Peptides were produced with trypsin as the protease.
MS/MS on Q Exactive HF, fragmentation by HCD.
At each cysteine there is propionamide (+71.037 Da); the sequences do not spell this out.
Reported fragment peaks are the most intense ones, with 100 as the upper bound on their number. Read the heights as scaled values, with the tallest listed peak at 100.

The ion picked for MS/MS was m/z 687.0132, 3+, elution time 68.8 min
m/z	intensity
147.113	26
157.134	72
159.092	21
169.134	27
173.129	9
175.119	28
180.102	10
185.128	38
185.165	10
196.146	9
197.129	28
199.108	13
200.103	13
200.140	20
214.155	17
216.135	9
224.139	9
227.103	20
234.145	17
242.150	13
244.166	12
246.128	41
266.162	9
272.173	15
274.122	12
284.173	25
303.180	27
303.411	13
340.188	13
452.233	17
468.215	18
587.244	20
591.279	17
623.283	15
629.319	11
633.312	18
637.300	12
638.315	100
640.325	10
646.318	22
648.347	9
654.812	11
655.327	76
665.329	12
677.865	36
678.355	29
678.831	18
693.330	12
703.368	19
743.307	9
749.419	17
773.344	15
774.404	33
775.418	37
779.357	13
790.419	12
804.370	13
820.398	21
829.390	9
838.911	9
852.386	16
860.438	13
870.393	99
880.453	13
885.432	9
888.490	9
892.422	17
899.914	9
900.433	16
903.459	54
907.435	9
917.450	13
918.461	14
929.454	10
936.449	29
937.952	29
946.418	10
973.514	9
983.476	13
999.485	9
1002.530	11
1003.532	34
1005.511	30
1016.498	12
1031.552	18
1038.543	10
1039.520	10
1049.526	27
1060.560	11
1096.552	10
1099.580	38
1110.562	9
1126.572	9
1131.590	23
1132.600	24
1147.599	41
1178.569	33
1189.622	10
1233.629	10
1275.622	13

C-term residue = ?
It is lysine (K).

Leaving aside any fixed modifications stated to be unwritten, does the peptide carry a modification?
None to report.

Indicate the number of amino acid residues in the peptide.
The peptide has 18 residues.

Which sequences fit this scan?
ALAQEQGQHLIPWMGDHK - secure, 99%

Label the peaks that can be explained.
- y_7, 870.393
- a_2, 157.134
- b_2, 185.128
- y_16²⁺, 937.952
- y_1, 147.113
- y_2, 284.173
- Imm-W, 159.092
- y_7-H2O, 852.386
- y_6, 773.344
- y_3²⁺, 200.103
- y_8, 983.476
- y_9, 1096.552
- b_11, 1189.622
- y_10, 1233.629
- y_2-H2O, 266.162
- y_14-H2O²⁺, 829.390